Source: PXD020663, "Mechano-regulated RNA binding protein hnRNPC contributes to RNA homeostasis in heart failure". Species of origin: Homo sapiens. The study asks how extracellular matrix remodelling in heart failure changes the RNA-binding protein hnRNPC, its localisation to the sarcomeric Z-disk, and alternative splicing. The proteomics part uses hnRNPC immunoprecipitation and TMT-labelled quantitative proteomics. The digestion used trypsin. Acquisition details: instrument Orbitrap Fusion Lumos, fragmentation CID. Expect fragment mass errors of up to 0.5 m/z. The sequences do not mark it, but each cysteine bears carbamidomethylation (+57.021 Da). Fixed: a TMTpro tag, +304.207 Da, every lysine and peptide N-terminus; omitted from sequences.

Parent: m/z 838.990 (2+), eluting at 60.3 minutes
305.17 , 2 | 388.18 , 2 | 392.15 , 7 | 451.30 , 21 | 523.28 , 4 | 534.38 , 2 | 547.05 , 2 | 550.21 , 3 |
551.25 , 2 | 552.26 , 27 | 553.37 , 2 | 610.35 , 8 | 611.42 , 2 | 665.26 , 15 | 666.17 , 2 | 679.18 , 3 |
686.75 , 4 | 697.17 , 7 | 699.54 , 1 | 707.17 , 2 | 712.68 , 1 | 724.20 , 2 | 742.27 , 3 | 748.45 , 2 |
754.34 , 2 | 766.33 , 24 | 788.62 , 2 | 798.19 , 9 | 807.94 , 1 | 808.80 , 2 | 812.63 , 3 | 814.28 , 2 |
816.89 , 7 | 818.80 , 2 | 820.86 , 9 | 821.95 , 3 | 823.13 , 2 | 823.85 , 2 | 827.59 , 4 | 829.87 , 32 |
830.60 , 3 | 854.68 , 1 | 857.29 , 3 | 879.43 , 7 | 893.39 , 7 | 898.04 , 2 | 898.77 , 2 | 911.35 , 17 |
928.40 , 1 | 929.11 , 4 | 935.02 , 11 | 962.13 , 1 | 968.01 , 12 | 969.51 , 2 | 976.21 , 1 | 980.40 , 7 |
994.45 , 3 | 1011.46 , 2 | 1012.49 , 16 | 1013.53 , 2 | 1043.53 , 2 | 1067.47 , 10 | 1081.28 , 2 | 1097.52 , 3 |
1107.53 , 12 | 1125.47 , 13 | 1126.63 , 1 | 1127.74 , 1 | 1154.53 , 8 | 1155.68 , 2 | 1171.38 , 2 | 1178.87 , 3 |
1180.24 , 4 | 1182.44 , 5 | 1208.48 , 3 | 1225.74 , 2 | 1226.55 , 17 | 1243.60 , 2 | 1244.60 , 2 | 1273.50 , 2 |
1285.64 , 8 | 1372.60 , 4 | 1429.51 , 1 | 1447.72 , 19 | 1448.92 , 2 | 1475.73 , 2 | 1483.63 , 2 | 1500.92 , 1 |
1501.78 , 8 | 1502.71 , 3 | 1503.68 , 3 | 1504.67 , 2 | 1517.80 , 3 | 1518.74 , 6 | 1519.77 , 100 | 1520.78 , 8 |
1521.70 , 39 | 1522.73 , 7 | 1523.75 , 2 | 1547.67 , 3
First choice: SMSSTLTLTK (confidence 0.99)
Mods: only the fixed ones | Elemental formula: C60[13C]14H131N13[15N]4O23S | Theoretical neutral mass: 1675.9676 Da | Bond coverage: 9 of 9 | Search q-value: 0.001 | Cleavage: one end was not made by the enzyme
Ions assigned: 829.87: precursor-H2O++; 552.26: y2; 766.33: y4; 451.30: y1; 1226.55: b9; 911.35: b6; 1012.49: b7; 665.26: y3; 1125.47: b8; 1107.53: b8-H2O; 1067.47: y7; 798.19: b5; 1154.53: y8; 1285.64: y9; 610.35: b3; 392.15: b1; 879.43: y5; 697.17: b4; 893.39: b6-H2O; 523.28: b2; 994.45: b7-H2O; 1208.48: b9-H2O; 679.18: b4-H2O; 1097.52: a8; 1013.53: b7 M+1; 611.42: b3 M+1; 666.17: y3 M+1; 553.37: y2 M+1; 1155.68: y8 M+1; 1126.63: b8 M+1